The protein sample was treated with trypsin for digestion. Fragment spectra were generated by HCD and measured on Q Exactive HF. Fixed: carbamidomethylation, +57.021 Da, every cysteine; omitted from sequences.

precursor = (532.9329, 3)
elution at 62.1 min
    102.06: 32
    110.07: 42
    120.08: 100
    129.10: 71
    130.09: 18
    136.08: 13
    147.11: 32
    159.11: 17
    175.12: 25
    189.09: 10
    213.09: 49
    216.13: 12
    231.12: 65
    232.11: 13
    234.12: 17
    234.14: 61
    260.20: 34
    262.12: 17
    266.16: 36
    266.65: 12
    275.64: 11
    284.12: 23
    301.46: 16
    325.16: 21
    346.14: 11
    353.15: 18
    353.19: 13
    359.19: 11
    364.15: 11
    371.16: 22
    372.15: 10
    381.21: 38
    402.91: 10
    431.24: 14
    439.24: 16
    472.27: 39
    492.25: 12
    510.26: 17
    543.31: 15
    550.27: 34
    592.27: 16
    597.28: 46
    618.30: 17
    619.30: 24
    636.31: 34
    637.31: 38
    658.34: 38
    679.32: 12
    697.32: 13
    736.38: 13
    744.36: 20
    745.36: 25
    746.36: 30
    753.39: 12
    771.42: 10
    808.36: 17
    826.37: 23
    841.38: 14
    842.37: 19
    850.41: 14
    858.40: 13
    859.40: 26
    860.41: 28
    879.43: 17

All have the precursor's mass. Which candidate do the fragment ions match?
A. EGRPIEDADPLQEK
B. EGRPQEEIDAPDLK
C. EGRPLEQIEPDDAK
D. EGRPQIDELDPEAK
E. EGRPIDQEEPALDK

EGRPQEEIDAPDLK, option B.

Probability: 0.99
Ion assignments:
a1+	102.06
y1-H2O+	129.10
y1-NH3+	130.09
y1+	147.11
y2+	260.20
int(DAP)	284.12
b3-H2O+	325.16
int(GRPQ)	439.24
y4+	472.27
y5+	543.31
b5-H2O+	550.27
int(PQEEI)	597.28
y11-NH3++	619.30
y6+	658.34
b6-H2O+	679.32
b6+	697.32
y7+	771.42
b7-H2O+	808.36
b7+	826.37